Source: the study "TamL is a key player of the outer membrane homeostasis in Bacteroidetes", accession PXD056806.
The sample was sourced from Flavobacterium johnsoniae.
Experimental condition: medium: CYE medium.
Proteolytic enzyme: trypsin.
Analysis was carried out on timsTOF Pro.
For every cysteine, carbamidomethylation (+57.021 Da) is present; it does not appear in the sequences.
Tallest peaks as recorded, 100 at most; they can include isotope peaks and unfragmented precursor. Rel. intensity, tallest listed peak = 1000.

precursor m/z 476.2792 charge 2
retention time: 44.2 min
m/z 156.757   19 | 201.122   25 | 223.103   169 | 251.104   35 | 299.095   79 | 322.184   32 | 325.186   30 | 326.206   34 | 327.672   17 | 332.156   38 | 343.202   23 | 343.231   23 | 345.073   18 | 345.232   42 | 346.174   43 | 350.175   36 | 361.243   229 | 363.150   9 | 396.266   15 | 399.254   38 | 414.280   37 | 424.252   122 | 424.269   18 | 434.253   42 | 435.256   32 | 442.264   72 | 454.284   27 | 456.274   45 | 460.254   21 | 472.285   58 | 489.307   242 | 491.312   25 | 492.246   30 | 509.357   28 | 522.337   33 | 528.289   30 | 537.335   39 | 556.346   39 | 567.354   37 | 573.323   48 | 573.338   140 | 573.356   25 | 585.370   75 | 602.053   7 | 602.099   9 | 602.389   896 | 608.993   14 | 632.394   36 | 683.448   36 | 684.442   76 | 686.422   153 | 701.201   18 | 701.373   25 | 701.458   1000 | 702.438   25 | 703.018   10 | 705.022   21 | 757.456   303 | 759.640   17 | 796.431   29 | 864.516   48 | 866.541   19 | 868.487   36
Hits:
- SYVLQTLK (secure)
Neutral mass: 950.544 Da
Ions assigned: 251.104 [b2], 322.184 [a3], 325.186 [LQT-H2O internal], 332.156 [b3-H2O], 343.202 [LQT internal], 343.231 [y3-H2O], 350.175 [b3], 361.243 [y3], 424.252 [y7-NH3++], 472.285 [y4-NH3], 489.307 [y4], 585.370 [y5-NH3], 602.389 [y5], 683.448 [y6-H2O], 684.442 [y6-NH3], 701.458 [y6], 864.516 [y7]